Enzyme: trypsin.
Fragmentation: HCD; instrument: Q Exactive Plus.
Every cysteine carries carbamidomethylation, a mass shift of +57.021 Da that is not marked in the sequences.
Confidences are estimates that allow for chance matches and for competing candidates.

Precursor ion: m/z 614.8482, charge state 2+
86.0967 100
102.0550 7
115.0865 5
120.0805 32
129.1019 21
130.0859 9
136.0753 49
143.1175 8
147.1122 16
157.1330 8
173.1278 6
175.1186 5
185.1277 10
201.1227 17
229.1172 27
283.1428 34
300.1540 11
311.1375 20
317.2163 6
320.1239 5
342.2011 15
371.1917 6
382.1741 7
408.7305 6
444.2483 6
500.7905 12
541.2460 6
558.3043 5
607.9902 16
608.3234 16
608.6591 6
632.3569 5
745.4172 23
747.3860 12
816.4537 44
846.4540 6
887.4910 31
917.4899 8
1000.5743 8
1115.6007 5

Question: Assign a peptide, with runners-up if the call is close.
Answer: LDIAAEAERLK - very high

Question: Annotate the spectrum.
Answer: 86.0967 [imm(L/I)], 102.0550 [imm(E)], 129.1019 [y1-H2O], 130.0859 [y1-NH3], 147.1122 [y1], 157.1330 [internal-IA-CO], 185.1277 [internal-IA], 201.1227 [a2], 229.1172 [b2], 300.1540 [internal-DIA], 342.2011 [b3], 371.1917 [internal-DIAA], 408.7305 [y7++], 444.2483 [y8++], 500.7905 [y9++], 558.3043 [y10++], 745.4172 [y6], 816.4537 [y7], 887.4910 [y8], 1000.5743 [y9], 1115.6007 [y10]